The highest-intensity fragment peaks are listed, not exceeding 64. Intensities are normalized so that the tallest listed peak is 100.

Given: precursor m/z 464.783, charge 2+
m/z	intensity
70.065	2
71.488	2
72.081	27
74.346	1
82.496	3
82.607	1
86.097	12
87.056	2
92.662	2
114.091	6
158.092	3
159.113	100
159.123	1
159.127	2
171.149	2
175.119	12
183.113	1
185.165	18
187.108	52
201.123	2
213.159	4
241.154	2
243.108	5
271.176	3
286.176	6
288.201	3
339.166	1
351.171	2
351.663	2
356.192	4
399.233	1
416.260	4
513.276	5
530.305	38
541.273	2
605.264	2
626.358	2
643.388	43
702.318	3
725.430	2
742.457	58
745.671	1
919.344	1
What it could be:
* SVVINQLR - 99%
Modifications: none | Formula: C40H73N13O12 | Calculated mass: 927.5502 Da | Share of listed intensity explained: 91% | Bond coverage: 6 of 7 | Protein: Polymeric immunoglobulin receptor (PIGR, P01833) | Protein's organism: Homo sapiens | Neutral mass: 927.551 Da | Peptide ends: one end was not made by the enzyme
Peak annotations: imm(V) at 72.08 | imm(L/I) at 86.10 | imm(N) at 87.06 | y1-NH3 at 158.09 | a2 at 159.11 | y1 at 175.12 | int VI-CO at 185.17 | b2 at 187.11 | int VI at 213.16 | int NQ at 243.11 | y2-NH3 at 271.18 | b3 at 286.18 | y2 at 288.20 | int INQ at 356.19 | y3-NH3 at 399.23 | y3 at 416.26 | y4-NH3 at 513.28 | y4 at 530.31 | y5-NH3 at 626.36 | y5 at 643.39 | y6-NH3 at 725.43 | y6 at 742.46

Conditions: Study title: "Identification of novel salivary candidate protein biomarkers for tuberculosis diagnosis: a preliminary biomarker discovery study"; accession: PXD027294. In terms of species, the sample is from Homo sapiens. Sample conditions: material: saliva. The enzyme used for digestion was trypsin. Setup: Q Exactive, HCD.